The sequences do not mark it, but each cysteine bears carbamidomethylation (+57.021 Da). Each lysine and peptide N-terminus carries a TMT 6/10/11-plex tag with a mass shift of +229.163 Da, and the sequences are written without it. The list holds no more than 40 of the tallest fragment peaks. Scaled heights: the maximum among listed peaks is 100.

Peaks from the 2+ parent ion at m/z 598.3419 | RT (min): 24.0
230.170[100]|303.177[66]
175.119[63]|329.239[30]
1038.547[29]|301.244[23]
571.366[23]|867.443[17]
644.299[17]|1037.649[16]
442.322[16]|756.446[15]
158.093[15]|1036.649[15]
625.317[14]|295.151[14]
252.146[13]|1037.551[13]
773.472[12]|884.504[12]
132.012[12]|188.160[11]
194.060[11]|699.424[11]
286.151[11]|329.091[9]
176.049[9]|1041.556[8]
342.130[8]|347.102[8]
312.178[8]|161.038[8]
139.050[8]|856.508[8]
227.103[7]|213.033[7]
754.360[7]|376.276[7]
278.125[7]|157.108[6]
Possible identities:
* VLEQGQHR (0.99)
PTMs: only the fixed ones
Precursor mass error: +1.7 ppm
Explained intensity: 55%
Bond coverage: 7 of 7
Protein's organism: Mus musculus
Observed mass: 1194.669 Da
Labelled peaks: {"230.170": "whole tag", "175.119": "y1", "329.239": "b1", "301.244": "a1", "571.366": "b3", "867.443": "y7", "442.322": "b2", "756.446": "b5", "158.093": "y1-NH3", "625.317": "y5", "295.151": "y2-NH3", "884.504": "b6", "699.424": "b4", "312.178": "y2", "856.508": "a6", "754.360": "y6", "157.108": "y1-H2O"}

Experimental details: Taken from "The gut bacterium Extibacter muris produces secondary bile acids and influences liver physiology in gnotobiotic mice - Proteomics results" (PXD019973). The analysed material came from Mus musculus. The sample: material: liver. Digestion of the proteins employed trypsin. Instrument for these spectra: Q Exactive HF.